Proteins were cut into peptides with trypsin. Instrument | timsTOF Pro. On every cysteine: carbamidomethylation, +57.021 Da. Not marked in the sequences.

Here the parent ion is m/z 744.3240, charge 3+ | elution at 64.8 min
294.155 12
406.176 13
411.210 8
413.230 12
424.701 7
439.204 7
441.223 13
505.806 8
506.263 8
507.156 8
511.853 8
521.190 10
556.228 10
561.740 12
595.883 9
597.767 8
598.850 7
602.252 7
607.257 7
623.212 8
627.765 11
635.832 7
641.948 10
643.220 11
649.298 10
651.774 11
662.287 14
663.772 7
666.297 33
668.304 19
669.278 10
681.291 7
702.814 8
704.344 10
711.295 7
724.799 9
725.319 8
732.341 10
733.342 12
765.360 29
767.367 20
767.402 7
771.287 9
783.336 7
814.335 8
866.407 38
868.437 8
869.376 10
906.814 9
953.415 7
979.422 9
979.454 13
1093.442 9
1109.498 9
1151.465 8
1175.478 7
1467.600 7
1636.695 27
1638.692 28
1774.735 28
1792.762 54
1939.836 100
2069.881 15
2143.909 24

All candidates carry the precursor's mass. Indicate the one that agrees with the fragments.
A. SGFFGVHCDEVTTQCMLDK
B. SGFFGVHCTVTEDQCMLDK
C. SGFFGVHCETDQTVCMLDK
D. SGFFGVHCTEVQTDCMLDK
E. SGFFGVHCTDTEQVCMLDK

C; SGFFGVHCETDQTVCMLDK.

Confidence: near certain
Explained peaks:
1939.836: y16
1792.762: y15
866.407: y7
666.297: y5
765.360: y6
1774.735: y15-H2O
1636.695: y13
2143.909: y18
2069.881: y17-NH3
441.223: internal FGVH
294.155: internal GVH
561.740: b10++
732.341: b7
1109.498: y9
724.799: b13-H2O++
506.263: y4
439.204: b4
783.336: b14++
424.701: y7-H2O++